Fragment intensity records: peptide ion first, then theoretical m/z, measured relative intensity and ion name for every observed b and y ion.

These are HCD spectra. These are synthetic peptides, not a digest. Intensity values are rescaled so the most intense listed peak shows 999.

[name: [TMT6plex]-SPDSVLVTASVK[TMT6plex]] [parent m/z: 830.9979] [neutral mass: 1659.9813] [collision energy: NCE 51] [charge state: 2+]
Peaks
529.282|999 (b3)
317.202|769 (b1)
616.314|629 (b4)
376.276|330 (y1)
715.382|290 (b5)
828.466|120 (b6)
475.344|90 (y2)
562.376|90 (y3)
633.413|50 (y4)
734.461|40 (y5)
927.535|20 (b7)
833.529|10 (y6)

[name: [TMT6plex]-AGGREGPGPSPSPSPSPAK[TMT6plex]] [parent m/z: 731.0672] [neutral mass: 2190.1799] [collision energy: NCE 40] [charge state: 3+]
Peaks
544.366|999 (y3)
728.450|679 (y5)
376.276|410 (y1)
912.535|330 (y7)
272.686|320 (y3²⁺)
640.333|280 (b12²⁺)
631.398|240 (y4)
815.482|190 (y6)
1096.620|190 (y9)
548.291|180 (b10²⁺)
732.376|180 (b14²⁺)
447.313|150 (y2)
824.418|120 (b16²⁺)
1279.659|120 (b12)
301.207|110 (b1)
364.729|110 (y5²⁺)
1095.574|110 (b10)
999.567|100 (y8)
456.248|90 (b8²⁺)
911.490|90 (b8)
810.925|80 (y15²⁺)
1008.542|80 (b9)
316.202|60 (y4²⁺)
504.775|60 (b9²⁺)
700.394|60 (b5)
717.893|60 (y13²⁺)
757.415|60 (b6)
456.771|50 (y7²⁺)
596.817|50 (b11²⁺)
908.463|50 (b18²⁺)
1463.744|50 (b14)
1620.843|50 (y15)
286.179|40 (b4²⁺)
379.211|40 (b6²⁺)
415.250|40 (b3)
917.486|40 (y17²⁺)
945.997|40 (y18²⁺)
350.701|30 (b5²⁺)
358.229|30 (b2)
408.245|30 (y6²⁺)
427.738|30 (b7²⁺)
688.860|30 (b13²⁺)
500.287|20 (y8²⁺)
780.902|20 (b15²⁺)
872.944|20 (b17²⁺)
1434.779|20 (y13)
1647.829|20 (b16)

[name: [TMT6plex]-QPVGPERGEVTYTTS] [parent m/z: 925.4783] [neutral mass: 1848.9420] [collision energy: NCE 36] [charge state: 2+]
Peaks
358.229|999 (b1)
1492.728|539 (y14)
554.350|170 (b3)
690.378|140 (b11²⁺)
771.909|140 (b12²⁺)
822.433|130 (b13²⁺)
590.320|110 (b9²⁺)
1296.607|100 (y12)
611.371|90 (b4)
1013.490|70 (y9)
207.098|60 (y2)
639.854|60 (b10²⁺)
872.957|60 (b14²⁺)
455.282|50 (b2)
837.467|40 (b6)
1239.585|40 (y11)

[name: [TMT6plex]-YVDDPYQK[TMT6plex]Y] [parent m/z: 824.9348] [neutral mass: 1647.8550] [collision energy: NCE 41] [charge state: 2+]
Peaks
722.356|999 (b4)
393.234|559 (b1)
927.514|519 (y5)
607.329|509 (b3)
539.339|260 (y2)
667.398|200 (y3)
492.302|170 (b2)
830.461|70 (y4)
982.472|60 (b6)
819.409|50 (b5)
1042.541|40 (y6)
1110.531|40 (b7)
1157.568|20 (y7)
1256.636|20 (y8)
734.398|10 (b8²⁺)

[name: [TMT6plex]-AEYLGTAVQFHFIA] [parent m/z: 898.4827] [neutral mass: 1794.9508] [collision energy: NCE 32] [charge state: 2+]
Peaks
723.883|999 (b11²⁺)
797.417|729 (b12²⁺)
935.504|340 (b7)
1162.631|330 (b9)
1034.572|290 (b8)
1309.699|290 (b10)
853.959|240 (b13²⁺)
487.266|230 (y4)
706.397|150 (b4)
864.466|140 (b6)
593.313|130 (b3)
430.250|100 (b2)
763.419|90 (b5)
301.207|80 (b1)
634.335|60 (y5)
762.393|30 (y6)
350.207|20 (y3)
861.462|20 (y7)
1090.568|20 (y10)

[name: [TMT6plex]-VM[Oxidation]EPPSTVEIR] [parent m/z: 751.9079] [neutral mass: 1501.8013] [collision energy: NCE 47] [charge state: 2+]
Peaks
288.203|999 (y2)
175.119|909 (y1)
329.239|609 (b1)
898.499|330 (y8)
605.317|160 (b3)
799.422|130 (b5)
516.314|110 (y4)
476.274|80 (b2)
617.362|70 (y5)
801.446|70 (y7)
417.246|50 (y3)
704.394|40 (y6)
702.369|30 (b4)
401.227|20 (y7²⁺)
1027.542|10 (y9)

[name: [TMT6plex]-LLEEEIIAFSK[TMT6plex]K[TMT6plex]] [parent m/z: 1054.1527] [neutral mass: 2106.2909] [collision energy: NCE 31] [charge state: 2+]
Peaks
1038.671|999 (y5)
1069.634|849 (b7)
956.550|779 (b6)
1151.755|759 (y6)
843.466|659 (b5)
967.634|619 (y4)
820.566|549 (y3)
1140.671|529 (b8)
343.254|460 (b1)
585.381|450 (b3)
376.276|430 (y1)
456.338|410 (b2)
1264.839|390 (y7)
714.424|330 (b4)
1522.925|290 (y9)
1393.882|250 (y8)
1765.051|240 (y11)
1651.967|230 (y10)
1287.740|220 (b9)
883.029|200 (y11²⁺)
866.518|180 (b11²⁺)
733.534|140 (y2)
761.966|120 (y9²⁺)
697.445|100 (y8²⁺)
1374.772|90 (b10)
632.923|80 (y7²⁺)